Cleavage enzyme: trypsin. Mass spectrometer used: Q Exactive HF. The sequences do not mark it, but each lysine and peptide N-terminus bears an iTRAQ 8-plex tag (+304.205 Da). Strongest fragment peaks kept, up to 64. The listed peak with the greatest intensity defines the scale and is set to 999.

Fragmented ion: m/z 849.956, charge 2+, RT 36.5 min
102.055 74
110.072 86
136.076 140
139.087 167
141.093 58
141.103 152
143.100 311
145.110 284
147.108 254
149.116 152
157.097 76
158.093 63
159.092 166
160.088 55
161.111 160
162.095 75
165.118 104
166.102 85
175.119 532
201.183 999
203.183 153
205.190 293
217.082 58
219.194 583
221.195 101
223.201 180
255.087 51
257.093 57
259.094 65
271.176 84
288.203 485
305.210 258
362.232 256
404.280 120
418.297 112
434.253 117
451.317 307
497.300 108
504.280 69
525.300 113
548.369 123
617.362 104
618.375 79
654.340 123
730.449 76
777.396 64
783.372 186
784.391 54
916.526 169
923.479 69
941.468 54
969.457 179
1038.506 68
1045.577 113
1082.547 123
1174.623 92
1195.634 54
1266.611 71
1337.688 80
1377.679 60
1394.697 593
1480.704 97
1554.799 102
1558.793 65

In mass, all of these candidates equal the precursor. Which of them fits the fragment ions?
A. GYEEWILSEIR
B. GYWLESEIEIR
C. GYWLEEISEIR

A

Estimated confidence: 99%
Annotated peaks: 102.055 [Imm-E]; 136.076 [Imm-Y]; 158.093 [y1-NH3+]; 159.092 [Imm-W]; 175.119 [y1+]; 271.176 [y2-NH3+]; 288.203 [y2+]; 362.232 [b1+]; 497.300 [a2+]; 504.280 [y4+]; 525.300 [b2+]; 617.362 [y5+]; 654.340 [b3+]; 730.449 [y6+]; 783.372 [b4+]; 916.526 [y7+]; 941.468 [a5+]; 969.457 [b5+]; 1045.577 [y8+]; 1082.547 [b6+]; 1174.623 [y9+]; 1195.634 [b7+]; 1337.688 [y10+]
Probably co-isolated: ELDDFQSWLSR, 2+, precursor 850.43. Ions: 777.396 [b4+]; 923.479 [y7+]; 1038.506 [y8+]; 1266.611 [y10+]